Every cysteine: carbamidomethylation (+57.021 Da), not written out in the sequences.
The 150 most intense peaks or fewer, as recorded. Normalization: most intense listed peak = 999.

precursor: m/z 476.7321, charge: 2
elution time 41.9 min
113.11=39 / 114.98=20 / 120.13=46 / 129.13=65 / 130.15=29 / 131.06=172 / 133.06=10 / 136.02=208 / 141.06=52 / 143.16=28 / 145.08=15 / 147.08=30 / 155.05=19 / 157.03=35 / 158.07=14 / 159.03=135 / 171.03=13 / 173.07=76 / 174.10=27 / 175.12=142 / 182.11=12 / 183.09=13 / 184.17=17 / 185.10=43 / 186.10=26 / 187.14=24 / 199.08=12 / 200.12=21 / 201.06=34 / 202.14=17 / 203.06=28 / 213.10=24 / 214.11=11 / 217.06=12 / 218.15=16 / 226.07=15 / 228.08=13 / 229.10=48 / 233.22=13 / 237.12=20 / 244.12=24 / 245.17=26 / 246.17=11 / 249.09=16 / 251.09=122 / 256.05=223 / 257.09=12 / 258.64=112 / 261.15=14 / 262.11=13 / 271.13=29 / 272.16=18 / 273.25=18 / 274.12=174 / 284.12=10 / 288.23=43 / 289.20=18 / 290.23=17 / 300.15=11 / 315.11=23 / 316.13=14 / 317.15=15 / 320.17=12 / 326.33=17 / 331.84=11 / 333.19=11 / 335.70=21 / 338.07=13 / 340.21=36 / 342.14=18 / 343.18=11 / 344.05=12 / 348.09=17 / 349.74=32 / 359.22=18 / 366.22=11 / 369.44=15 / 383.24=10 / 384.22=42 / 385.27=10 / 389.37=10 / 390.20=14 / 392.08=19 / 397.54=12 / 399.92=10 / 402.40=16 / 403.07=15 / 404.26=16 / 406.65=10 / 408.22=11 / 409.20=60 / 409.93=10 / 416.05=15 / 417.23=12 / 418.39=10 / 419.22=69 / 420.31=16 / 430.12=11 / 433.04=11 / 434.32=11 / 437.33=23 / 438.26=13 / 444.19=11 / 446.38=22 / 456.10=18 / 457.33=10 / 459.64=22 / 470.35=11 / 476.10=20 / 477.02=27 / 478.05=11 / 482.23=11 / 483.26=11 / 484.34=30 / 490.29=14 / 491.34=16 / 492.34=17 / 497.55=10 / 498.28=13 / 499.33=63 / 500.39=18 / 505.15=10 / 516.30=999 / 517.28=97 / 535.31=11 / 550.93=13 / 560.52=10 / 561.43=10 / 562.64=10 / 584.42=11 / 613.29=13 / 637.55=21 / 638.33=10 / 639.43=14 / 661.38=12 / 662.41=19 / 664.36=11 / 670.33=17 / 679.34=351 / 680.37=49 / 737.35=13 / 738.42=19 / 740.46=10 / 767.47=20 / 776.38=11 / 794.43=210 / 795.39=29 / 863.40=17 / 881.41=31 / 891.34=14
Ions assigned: 175.12 y1, 288.23 y2, 516.30 y4, 258.64 y4^2+, 679.34 y5, 340.21 y5^2+, 794.43 y6, 881.41 y7, 159.03 b2, 274.12 b3, 271.13 y2-NH3, 499.33 y4-NH3, 141.06 b2-H2O, 256.05 b3-H2O, 131.06 a2, 409.20 a4, 136.02 imm. Y, 500.39 y4-NH3 M+1, 517.28 y4 M+1, 680.37 y5 M+1, 795.39 y6 M+1
Candidate: ASDYPMLR [near certain, 99%]
Modified residues: none
Molecular formula: C41H65N11O13S
Calculated mass: 951.4484 Da
Error: +1.3 ppm
Share of listed intensity explained: 57%
Bonds covered: 6 of 7
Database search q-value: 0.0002
From protein: TonB-dependent receptor (N4G62_12820, A0ABU5LSJ4)
Location: 876-883
Observed mass: 951.450 Da

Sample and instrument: Organisms in this study: Rhizobium sp. Leaf68 and Sphingomonas sp. Leaf257. Proteolytic enzyme: trypsin. Acquisition: HCD on Orbitrap Fusion. Fragments were measured at unit resolution, so match them within 0.5 m/z.